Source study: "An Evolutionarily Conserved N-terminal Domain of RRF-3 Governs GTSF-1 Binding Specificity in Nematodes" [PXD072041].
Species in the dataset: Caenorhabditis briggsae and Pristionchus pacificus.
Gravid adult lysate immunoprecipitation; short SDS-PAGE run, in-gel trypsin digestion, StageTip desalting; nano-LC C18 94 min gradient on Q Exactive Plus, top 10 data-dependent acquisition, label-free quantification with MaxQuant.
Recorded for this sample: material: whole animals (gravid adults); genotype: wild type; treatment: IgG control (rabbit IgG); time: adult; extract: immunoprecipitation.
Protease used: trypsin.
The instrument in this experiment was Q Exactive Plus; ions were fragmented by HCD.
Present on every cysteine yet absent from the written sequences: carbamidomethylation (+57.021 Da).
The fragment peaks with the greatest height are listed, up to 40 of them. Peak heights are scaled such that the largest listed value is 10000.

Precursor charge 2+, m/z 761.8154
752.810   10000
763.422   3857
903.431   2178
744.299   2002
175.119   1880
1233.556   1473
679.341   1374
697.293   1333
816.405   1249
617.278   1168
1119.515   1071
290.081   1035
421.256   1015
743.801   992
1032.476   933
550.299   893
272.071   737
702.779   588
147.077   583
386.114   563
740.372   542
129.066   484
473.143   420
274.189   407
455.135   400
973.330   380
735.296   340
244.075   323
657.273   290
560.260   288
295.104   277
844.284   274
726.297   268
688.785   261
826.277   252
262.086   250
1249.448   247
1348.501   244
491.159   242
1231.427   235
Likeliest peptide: ECNSESHEEFVR (prob. 99%)
PTMs: only the fixed ones | Molecular formula: C61H91N19O25S | Mass error: +0.5 ppm | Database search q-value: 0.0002 | Source protein: Uncharacterized protein (WBGene00111438, A0A454XUG5) | Location: 412-423 | Species: Pristionchus pacificus | Precursor neutral mass: 1521.616 Da | Order not shown by the fragments: none
Fragment assignments: 175.119 y1, 274.189 y2, 421.256 y3, 550.299 y4, 679.341 y5, 816.405 y6, 903.431 y7, 1032.476 y8, 1119.515 y9, 560.260 y9^2, 1233.556 y10, 617.278 y10^2, 697.293 y11^2, 290.081 b2, 491.159 b4, 844.284 b7, 973.330 b8, 1249.448 b10, 1348.501 b11, 688.785 y11-17^2, 272.071 b2-18, 386.114 b3-18, 473.143 b4-18, 826.277 b7-18, 1231.427 b10-18, 262.086 a2, 752.810 precursor-18^2